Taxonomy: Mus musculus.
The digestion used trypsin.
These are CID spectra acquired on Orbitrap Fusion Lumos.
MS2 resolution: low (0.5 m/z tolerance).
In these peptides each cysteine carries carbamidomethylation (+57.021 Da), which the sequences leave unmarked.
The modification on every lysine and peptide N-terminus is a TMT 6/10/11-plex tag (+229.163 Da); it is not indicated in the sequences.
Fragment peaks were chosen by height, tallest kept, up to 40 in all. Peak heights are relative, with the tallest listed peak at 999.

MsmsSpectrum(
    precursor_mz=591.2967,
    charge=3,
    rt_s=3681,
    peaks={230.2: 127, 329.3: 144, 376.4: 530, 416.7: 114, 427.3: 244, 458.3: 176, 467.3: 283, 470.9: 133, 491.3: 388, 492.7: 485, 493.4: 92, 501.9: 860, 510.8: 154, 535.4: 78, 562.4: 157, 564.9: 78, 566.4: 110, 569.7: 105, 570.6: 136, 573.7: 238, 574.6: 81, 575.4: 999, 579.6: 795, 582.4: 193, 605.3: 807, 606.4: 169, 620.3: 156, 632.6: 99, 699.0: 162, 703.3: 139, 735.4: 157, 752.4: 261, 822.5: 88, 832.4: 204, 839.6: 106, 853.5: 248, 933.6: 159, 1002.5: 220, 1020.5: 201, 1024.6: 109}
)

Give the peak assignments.
376.4 = y1 +K | 491.3 = y2 +D | 605.3 = y3 +N | 752.4 = y4 +F | 839.6 = y5 +S | 470.9 = y6++ +T | 535.4 = y7++ +E | 703.3 = b4 | 832.4 = b5 +E | 416.7 = b5++ | 933.6 = b6 +T | 467.3 = b6++ | 1020.5 = b7 +S | 510.8 = b7++ | 699.0 = b10++ +FND | 735.4 = y4-NH3 | 458.3 = b6-H2O++ | 1002.5 = b7-H2O | 501.9 = b7-H2O++ | 575.4 = b8-H2O++ or b3 | 606.4 = y3 M+1

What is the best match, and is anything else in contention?
1. EDTQETSFNDK (secure)

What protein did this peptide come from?
Neutrophilic granule protein (Ngp, O08692), residues 122 to 132.

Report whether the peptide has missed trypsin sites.
There are none.

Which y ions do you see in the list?
y1, y2, y3, y4, y5, y6 and y7.